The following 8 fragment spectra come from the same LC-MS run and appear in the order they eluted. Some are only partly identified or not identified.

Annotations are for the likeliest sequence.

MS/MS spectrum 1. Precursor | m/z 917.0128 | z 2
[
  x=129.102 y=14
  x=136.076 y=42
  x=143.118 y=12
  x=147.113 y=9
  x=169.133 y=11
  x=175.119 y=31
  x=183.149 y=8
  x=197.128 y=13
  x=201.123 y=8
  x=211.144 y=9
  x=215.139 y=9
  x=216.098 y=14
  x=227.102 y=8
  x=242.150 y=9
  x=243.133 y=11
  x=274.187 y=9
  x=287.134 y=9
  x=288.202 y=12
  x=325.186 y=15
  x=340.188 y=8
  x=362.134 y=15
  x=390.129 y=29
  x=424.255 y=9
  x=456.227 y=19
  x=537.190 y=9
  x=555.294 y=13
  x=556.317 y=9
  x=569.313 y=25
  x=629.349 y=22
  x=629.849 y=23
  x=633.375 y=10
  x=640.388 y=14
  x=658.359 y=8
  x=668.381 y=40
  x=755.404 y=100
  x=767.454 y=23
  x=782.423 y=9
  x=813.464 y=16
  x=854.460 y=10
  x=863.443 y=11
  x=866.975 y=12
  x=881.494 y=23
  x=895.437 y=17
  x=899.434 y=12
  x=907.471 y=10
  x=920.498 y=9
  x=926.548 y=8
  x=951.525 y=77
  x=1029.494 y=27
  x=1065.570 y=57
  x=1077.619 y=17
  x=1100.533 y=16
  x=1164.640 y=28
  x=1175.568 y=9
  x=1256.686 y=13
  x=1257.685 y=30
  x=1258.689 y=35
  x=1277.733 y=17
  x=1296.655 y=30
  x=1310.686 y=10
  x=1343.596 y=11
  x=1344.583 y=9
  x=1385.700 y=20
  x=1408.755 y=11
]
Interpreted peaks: 169.133 a2, 175.119 y1, 197.128 b2, 274.187 y2, 325.186 internal-PGGL, 424.255 b5, 456.227 internal-PGGLM, 555.294 b6, 569.313 internal-PGGLML, 640.388 a7, 658.359 y6, 668.381 b7, 755.404 y7, 767.454 b8, 854.460 y8, 866.975 y17^2+, 881.494 b9, 951.525 y9, 1065.570 y10, 1077.619 b11, 1164.640 y11, 1277.733 y12, 1408.755 y13
Matches:
1. VPGGLMLVNPVPPTGEVR at M+1 - 0.99

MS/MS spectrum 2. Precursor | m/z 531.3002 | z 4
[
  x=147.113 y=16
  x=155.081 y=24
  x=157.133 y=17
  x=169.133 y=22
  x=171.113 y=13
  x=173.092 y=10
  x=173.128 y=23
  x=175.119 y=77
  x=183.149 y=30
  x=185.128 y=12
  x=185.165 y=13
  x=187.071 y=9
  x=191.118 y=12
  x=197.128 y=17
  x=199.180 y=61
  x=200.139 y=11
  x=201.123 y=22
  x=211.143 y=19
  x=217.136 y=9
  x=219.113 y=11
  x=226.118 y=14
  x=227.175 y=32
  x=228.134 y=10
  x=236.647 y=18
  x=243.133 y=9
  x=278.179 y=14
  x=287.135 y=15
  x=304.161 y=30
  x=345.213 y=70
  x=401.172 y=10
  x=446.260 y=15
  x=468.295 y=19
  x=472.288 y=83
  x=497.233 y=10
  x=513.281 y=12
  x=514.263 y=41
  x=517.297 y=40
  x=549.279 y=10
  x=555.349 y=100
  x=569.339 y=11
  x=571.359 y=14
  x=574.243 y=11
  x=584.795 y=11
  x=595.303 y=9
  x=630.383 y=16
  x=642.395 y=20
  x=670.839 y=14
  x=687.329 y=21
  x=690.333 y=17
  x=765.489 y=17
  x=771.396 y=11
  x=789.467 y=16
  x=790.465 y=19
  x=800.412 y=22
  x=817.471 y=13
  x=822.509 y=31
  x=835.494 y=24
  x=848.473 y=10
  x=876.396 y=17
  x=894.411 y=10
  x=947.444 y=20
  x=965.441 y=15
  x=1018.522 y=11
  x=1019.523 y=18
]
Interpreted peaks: 147.113 y1, 199.180 a2, 227.175 b2, 278.179 y5^2+, 345.213 y3, 468.295 y9^2+, 555.349 y5, 765.489 y7, 771.396 b7, 822.509 y8
Matches:
1. IIETADQTAATAIGPIPLPTK at M+1 - 0.90

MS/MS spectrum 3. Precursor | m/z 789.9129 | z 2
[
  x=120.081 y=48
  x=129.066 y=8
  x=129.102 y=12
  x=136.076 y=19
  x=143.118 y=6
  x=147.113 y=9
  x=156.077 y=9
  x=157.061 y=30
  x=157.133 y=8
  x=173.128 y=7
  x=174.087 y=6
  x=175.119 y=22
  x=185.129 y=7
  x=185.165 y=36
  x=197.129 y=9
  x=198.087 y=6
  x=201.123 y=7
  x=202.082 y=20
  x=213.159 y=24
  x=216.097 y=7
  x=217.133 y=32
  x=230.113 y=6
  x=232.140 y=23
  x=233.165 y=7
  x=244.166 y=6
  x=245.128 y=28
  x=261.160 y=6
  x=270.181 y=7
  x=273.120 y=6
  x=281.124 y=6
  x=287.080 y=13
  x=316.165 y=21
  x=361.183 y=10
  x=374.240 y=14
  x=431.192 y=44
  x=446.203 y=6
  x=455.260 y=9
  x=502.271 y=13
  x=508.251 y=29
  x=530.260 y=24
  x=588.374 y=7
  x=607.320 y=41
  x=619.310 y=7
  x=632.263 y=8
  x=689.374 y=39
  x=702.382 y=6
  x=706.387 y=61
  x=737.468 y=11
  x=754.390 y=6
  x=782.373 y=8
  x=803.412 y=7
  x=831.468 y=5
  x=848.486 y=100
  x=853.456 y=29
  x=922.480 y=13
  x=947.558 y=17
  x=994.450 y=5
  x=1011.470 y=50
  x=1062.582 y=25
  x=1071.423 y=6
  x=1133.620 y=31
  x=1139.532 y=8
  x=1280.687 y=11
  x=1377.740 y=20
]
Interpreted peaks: 120.081 immonium F, 129.102 y1-H2O, 136.076 immonium Y, 147.113 y1, 174.087 a2, 202.082 b2, 281.124 b3-H2O, 316.165 internal-PFA, 374.240 y3, 431.192 internal-PFAD, 446.203 b4, 530.260 internal-PFADV, 588.374 y5, 632.263 b6, 689.374 y12^2+, 702.382 internal-PYTINL, 831.468 y7-NH3, 848.486 y7, 947.558 y8, 1062.582 y9, 1133.620 y10, 1280.687 y11, 1377.740 y12
Matches:
1. (+57.02)-GSPFADVPYTINLK - 0.65

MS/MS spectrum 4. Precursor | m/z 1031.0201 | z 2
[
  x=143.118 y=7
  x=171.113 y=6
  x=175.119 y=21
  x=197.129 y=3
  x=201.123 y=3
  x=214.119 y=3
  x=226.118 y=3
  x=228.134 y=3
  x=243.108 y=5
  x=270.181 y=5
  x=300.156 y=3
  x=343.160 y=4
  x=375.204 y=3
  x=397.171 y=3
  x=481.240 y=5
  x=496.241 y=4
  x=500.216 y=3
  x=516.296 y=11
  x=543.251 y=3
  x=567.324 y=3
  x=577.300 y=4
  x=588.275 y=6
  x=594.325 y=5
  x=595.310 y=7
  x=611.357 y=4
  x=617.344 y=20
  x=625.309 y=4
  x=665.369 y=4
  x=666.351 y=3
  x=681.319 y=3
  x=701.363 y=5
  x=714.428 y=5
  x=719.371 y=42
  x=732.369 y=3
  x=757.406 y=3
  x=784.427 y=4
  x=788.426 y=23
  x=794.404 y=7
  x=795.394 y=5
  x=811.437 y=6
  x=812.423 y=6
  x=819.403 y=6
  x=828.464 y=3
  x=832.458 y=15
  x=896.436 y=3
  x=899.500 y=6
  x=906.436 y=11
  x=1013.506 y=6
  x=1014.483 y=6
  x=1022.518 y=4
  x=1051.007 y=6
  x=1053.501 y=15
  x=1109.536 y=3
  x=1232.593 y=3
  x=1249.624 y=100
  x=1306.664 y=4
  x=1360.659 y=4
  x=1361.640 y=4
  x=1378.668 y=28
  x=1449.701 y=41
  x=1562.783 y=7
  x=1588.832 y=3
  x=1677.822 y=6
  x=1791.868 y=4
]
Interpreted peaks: 143.118 a2, 171.113 b2, 175.119 y1, 197.129 internal-PV, 214.119 internal-VN, 270.181 b3, 300.156 internal-N(+0.98)LA, 343.160 internal-NN(+0.98)L, 481.240 b5-H2O, 516.296 y4, 594.325 b6-H2O, 595.310 b6-NH3, 617.344 y5, 625.309 y11^2+, 665.369 b7-H2O, 666.351 b7-NH3, 681.319 y12-NH3^2+, 732.369 y6, 794.404 b8-H2O, 795.394 b8-NH3, 812.423 b8, 819.403 y7, 896.436 y16^2+, 906.436 y8, 1022.518 prec-NH3^2+, 1053.501 y9, 1232.593 y11-NH3, 1249.624 y11, 1360.659 y12-H2O, 1361.640 y12-NH3, 1378.668 y12, 1449.701 y13, 1562.783 y14, 1677.822 y15, 1791.868 y16
Matches:
1. GIVNN(+0.98)LAEPVFSSDTPMIR - 0.75
2. GIVN(+0.98)NLAEPVFSSDTPMIR - 0.25

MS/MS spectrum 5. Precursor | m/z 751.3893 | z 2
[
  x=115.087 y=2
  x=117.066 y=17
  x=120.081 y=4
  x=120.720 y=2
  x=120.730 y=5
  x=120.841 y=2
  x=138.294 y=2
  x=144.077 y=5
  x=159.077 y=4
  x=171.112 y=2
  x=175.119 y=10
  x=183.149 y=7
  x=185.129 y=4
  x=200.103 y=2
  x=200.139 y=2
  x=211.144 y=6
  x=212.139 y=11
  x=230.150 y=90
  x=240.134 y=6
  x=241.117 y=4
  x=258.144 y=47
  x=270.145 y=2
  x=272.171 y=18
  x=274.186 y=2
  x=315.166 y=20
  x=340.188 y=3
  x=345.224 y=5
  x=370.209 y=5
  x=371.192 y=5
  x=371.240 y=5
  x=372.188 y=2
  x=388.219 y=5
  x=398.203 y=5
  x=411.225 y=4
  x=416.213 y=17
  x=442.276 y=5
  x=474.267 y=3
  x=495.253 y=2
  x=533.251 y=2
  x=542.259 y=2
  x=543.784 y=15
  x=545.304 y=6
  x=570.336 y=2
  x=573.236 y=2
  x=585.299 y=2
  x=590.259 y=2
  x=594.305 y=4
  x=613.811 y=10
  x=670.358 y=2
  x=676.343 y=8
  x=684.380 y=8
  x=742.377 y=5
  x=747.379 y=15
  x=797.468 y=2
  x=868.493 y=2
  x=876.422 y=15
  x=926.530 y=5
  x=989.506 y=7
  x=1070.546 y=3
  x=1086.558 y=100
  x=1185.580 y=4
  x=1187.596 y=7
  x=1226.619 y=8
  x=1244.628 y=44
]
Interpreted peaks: 117.066 a1, 159.077 internal-GT, 171.112 internal-LG, 175.119 y1, 183.149 internal-PL-CO, 211.144 internal-PL, 230.150 a2, 240.134 b2-H2O, 258.144 b2, 274.186 y2, 315.166 b3, 340.188 internal-PLE, 345.224 y3, 371.192 internal-AEAV, 388.219 a4, 398.203 b4-H2O, 411.225 internal-PLEA, 416.213 b4, 474.267 y4, 495.253 y9^2+, 543.784 y10^2+, 545.304 y5, 585.299 y11-H2O^2+, 594.305 y11^2+, 613.811 y12-H2O^2+, 670.358 y13-H2O^2+, 676.343 y6, 742.377 prec-H2O^2+, 747.379 y7, 876.422 y8, 989.506 y9, 1086.558 y10, 1187.596 y11, 1226.619 y12-H2O, 1244.628 y12
Matches:
1. (+57.02)-SLGTPLEAMAEAVR - 0.50

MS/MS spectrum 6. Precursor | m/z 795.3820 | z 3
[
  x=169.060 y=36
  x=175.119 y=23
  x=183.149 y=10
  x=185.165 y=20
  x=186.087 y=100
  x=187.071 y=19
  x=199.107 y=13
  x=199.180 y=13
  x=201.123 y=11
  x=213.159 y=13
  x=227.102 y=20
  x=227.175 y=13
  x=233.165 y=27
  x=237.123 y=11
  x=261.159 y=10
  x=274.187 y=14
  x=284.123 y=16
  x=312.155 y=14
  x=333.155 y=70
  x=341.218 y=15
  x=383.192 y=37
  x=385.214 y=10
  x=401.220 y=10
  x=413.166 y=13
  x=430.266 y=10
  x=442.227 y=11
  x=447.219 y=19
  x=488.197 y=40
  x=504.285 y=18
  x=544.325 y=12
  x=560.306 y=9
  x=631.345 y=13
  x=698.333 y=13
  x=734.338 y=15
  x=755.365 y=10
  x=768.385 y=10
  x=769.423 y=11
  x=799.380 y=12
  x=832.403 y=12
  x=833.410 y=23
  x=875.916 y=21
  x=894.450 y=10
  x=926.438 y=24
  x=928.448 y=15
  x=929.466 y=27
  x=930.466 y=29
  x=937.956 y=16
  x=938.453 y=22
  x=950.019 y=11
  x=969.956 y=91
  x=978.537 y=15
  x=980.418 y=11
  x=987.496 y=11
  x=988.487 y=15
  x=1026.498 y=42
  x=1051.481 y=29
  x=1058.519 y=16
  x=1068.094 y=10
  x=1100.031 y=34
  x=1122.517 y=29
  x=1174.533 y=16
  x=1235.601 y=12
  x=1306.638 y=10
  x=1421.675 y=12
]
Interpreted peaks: 169.060 b2-NH3, 175.119 y1, 186.087 b2, 187.071 internal-DA, 201.123 internal-IS, 233.165 internal-FI-CO, 261.159 internal-FI, 333.155 b3, 504.285 y4, 734.338 y6, 832.403 y15^2+, 833.410 y7, 875.916 y16^2+, 926.438 y17^2+, 937.956 y18-CH4SO^2+, 938.453 y18-CH4SO^2+ isotope, 969.956 y18^2+, 1026.498 y19^2+, 1051.481 y9, 1058.519 y10-CH4SO, 1100.031 y20^2+, 1122.517 y10, 1235.601 y11, 1306.638 y12, 1421.675 y13
Matches:
1. GQFISTSEIDALAAM(+15.99)VS(+27.99)DSNKR - 0.85

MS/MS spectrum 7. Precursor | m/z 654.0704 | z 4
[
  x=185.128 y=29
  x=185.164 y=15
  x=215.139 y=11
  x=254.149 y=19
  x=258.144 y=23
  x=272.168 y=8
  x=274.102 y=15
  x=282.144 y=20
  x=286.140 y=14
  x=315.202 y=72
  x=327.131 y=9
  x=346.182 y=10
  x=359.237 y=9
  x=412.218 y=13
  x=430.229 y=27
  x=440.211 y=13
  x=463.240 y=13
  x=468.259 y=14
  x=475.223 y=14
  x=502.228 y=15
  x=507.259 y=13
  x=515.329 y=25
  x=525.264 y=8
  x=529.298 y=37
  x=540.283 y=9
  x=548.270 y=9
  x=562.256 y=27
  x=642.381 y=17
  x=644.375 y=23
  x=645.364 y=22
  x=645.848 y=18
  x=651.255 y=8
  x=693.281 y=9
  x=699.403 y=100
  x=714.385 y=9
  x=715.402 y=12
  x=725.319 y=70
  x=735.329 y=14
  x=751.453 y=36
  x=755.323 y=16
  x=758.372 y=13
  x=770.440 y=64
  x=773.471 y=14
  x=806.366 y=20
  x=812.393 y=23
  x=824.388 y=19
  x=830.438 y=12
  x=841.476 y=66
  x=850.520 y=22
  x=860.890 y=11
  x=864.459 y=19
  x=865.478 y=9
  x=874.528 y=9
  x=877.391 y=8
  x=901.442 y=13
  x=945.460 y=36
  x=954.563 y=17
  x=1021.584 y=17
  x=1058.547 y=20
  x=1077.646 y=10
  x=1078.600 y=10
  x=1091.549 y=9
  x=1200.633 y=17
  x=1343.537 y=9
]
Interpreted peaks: 185.128 b2, 254.149 b3-H2O, 274.102 internal-SEG, 315.202 y3, 412.218 y4-H2O, 430.229 y4, 440.211 b5-H2O, 529.298 y5, 642.381 y6, 699.403 y7, 735.329 b7, 770.440 y8, 806.366 b8, 841.476 y9, 954.563 y10, 1200.633 y12
Matches:
1. AISEGYNAATGDYVDMLAAGIVDPAK at M+1 - 0.99

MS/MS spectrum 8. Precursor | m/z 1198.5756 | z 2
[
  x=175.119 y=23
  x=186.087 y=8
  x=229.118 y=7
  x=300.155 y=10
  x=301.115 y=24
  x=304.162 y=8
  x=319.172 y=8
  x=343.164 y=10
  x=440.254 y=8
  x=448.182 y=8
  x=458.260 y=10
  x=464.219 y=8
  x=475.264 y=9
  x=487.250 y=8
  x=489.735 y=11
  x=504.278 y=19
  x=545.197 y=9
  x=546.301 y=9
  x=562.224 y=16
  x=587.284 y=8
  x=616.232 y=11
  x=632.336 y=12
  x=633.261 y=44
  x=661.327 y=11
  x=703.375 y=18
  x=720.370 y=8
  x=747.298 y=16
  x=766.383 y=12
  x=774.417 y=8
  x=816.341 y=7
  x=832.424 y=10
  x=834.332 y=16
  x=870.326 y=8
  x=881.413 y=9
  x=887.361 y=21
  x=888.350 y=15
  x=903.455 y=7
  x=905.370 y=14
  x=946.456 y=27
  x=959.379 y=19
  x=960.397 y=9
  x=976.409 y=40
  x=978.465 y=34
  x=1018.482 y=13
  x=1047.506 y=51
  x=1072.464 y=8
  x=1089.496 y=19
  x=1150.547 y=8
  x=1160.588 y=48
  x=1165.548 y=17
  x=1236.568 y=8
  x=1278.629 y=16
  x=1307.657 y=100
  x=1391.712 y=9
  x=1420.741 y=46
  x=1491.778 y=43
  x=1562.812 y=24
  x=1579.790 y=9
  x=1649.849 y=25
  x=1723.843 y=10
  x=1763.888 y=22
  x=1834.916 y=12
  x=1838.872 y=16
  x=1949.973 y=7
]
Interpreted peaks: 175.119 y1, 186.087 b2, 301.115 b3, 304.162 y2, 448.182 b4, 487.250 y4-NH3, 504.278 y4, 545.197 b5-NH3, 562.224 b5, 616.232 b6-NH3, 632.336 y5, 633.261 b6, 703.375 y6, 747.298 b7, 834.332 b8, 887.361 b9-H2O, 888.350 b9-NH3, 905.370 b9, 946.456 y8, 959.379 b10-NH3, 976.409 b10, 1047.506 y9, 1072.464 b11-NH3, 1089.496 b11, 1160.588 y10, 1236.568 b12, 1307.657 y11, 1420.741 y12, 1491.778 y13, 1562.812 y14, 1649.849 y15, 1763.888 y16, 1834.916 y17
Matches:
1. (+57.02)-AGDFNANSAAIFLTNEAQSLER - 0.55
2. AGD(+57.02)FNANSAAIFLTNEAQSLER - 0.05

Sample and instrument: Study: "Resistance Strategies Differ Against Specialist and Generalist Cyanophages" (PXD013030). Sample details: organism: Synechococcus; treatment: cyanophage infection. Digestion of the proteins employed trypsin. Note that the data were acquired on Q Exactive with HCD fragmentation.